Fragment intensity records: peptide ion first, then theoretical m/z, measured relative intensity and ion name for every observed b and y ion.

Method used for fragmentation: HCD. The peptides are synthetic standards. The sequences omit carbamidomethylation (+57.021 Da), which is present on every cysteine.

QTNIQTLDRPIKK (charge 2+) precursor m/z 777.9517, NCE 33
147.1128 (340) y1
230.1135 (610) b2
275.2078 (330) y2
344.1565 (350) b3
457.2405 (270) b4
485.3446 (230) y4
585.2991 (50) b5
641.4457 (770) y5
663.3986 (280) y11++
704.8990 (270) b12++
713.9225 (380) y12++
756.4727 (310) y6
869.5567 (400) y7
914.4578 (100) b8
970.6044 (1000) y8
1070.5588 (100) b9
1098.6630 (980) y9
1211.7471 (320) y10
1280.6957 (170) b11
1325.7899 (350) y11
1408.7906 (70) b12
1426.8376 (80) y12

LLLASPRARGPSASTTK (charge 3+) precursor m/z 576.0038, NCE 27
147.1128 (210) y1
227.1754 (290) b2
248.1605 (70) y2
340.2595 (40) b3
349.2082 (10) y3
411.2966 (10) b4
489.8140 (60) b9++
518.3247 (20) b10++
614.8415 (40) y12++
645.8857 (10) b13++
658.3575 (60) y13++
689.4017 (50) b14++
691.3621 (10) y7
693.8760 (310) y14++
739.9255 (240) b15++
748.3835 (30) y8
750.4181 (1000) y15++
790.4493 (590) b16++
806.9601 (230) y16++

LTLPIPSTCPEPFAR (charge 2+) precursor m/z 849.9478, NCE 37
175.1190 (50) y1
215.1390 (70) b2
425.2758 (40) b4
438.7053 (10) y7++
490.2773 (250) y4
581.2715 (140) y10++
716.3726 (320) y6
876.4033 (110) y7
977.4509 (100) y8
1064.4829 (120) y9
1161.5358 (1000) y10
1274.6198 (50) y11
1371.6726 (310) y12

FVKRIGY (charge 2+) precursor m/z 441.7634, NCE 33
182.0812 (80) y1
239.1026 (30) y2
247.1441 (50) b2
266.1737 (20) b4++
318.6950 (40) y5++
368.2292 (150) y6++
508.2878 (130) y4
531.3401 (30) b4
636.3828 (1000) y5
735.4512 (300) y6

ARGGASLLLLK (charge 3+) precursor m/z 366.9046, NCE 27
147.1128 (370) y1
187.1441 (10) y3++
228.1455 (10) b2
243.6861 (90) y4++
250.6324 (40) b6++
260.1969 (510) y2
285.1670 (10) b3
300.2282 (30) y5++
307.1745 (10) b7++
342.1884 (90) b4
373.2809 (630) y3
413.2256 (320) b5
486.3650 (930) y4
500.2576 (1000) b6
599.4490 (150) y5
613.3416 (620) b7
686.4811 (60) y6
726.4257 (80) b8
839.5098 (10) b9

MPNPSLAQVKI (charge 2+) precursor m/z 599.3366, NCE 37
132.1019 (56) y1
229.1005 (311) b2
260.1969 (689) y2
336.2262 (22) y6++
343.1435 (478) b3
359.2653 (156) y3
428.2686 (189) y8++
487.3239 (133) y4
527.2283 (89) b5
533.8164 (56) y10++
558.3610 (311) y5
640.3123 (156) b6
671.4450 (133) y6
711.3494 (200) b7
758.4771 (200) y7
839.4080 (144) b8
855.5298 (1000) y8
938.4764 (33) b9
969.5728 (233) y9
1066.6255 (78) y10

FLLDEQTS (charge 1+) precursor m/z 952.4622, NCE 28
261.1598 (1000) b2
335.1561 (190) y3
374.2438 (180) b3
489.2708 (470) b4
618.3134 (430) b5
746.3719 (420) b6
847.4196 (270) b7

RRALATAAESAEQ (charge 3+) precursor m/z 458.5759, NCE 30
147.0764 (710) y1
276.1190 (40) y2
335.2114 (10) b6++
370.7299 (60) b7++
406.2485 (130) b8++
470.7698 (510) b9++
514.2858 (800) b10++
549.8044 (670) b11++
614.3256 (1000) b12++
811.4897 (10) b8

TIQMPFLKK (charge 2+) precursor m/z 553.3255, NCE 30
147.1128 (160) y1
215.1390 (430) b2
275.2078 (120) y2
316.7101 (60) y5++
343.1976 (380) b3
388.2918 (60) y3
446.2597 (160) y7++
474.2381 (40) b4
502.8017 (120) y8++
535.3602 (20) y4
632.4130 (710) y5
763.4535 (490) y6
891.5121 (1000) y7